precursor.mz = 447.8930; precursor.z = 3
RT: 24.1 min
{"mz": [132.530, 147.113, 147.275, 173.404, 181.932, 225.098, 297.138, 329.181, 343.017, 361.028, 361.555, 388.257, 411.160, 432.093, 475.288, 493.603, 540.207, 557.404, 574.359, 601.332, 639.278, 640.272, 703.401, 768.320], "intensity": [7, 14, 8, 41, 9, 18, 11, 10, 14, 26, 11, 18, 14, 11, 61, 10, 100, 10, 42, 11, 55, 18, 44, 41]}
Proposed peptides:
1. SHADEVEVSAAVK: 0.99
Chemical formula: C56H92N16O22; Calculated mass: 1340.6572 Da; Precursor error: -0.0 ppm; Explained intensity: 69%; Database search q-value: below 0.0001; Protein: Oxygen regulatory protein NreC (nreC2, A0A0D8FWN9); Residues: 25-37
Ion assignments: {"147.113": "y1", "225.098": "b2", "329.181": "internal VSAA", "388.257": "y4", "411.160": "b4", "475.288": "y5", "540.207": "b5", "574.359": "y6", "639.278": "b6", "703.401": "y7", "768.320": "b7"}

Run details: Sample organism: Ferrimicrobium acidiphilum DSM 19497. Experimental condition: strain: DSM 19497; material: cells. Digestion protease: trypsin. Data were collected with HCD fragmentation on Orbitrap Fusion.